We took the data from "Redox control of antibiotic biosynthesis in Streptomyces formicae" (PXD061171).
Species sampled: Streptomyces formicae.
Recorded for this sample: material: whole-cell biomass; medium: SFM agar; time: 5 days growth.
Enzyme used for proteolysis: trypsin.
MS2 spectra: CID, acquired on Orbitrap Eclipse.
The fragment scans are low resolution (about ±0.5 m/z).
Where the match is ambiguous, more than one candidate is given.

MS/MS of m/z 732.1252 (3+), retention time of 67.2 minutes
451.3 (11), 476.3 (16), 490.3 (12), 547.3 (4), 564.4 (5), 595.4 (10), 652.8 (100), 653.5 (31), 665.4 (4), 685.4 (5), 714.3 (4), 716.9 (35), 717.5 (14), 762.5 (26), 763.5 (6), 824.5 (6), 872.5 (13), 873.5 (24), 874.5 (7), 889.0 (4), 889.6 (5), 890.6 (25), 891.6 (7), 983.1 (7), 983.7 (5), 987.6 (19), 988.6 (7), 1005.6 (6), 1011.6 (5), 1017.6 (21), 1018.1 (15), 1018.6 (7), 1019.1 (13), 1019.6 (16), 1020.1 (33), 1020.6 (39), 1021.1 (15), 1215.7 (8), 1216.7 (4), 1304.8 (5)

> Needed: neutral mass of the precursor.
2193.354 Da, the result of (m/z minus 1.00728) times 3.

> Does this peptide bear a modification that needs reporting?
Yes, it bears a TMTpro tag on the N-terminus, a TMTpro tag on K3 and a TMTpro tag on K11.

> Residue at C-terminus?
It is lysine (K).

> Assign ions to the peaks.
y1 at 451.3, y2 at 564.4, y3 at 665.4, y4 at 762.5, y5 at 890.6, y6 at 1005.6, y8 at 1215.7, y9(2+) at 824.5, y10(2+) at 889.0, b3(2+) at 490.3, b5(2+) at 595.4, b6 at 1304.8, b6(2+) at 652.8, b7(2+) at 716.9, y5-NH3 at 873.5, y6-H2O at 987.6, b10(2+) or y5-H2O at 872.5, y4 M+1 at 763.5, y5-NH3 M+1 at 874.5, y5 M+1 at 891.6, y6-H2O M+1 at 988.6, y8 M+1 at 1216.7

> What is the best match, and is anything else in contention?
[TMTpro]-LEK[TMTpro]PIDQPTLK[TMTpro]
P(correct): 99%

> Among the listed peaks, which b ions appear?
b3, b5, b6 and b7.

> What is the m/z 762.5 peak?
The peak at m/z 762.5 is y4: the last 4 residues (PTLK), charge 1+.

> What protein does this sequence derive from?
Trypsin-like protease (KY5_1984c, A0A291Q5W9), residues 142 to 152.

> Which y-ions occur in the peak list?
y1, y2, y3, y4, y5, y6, y8, y9 and y10.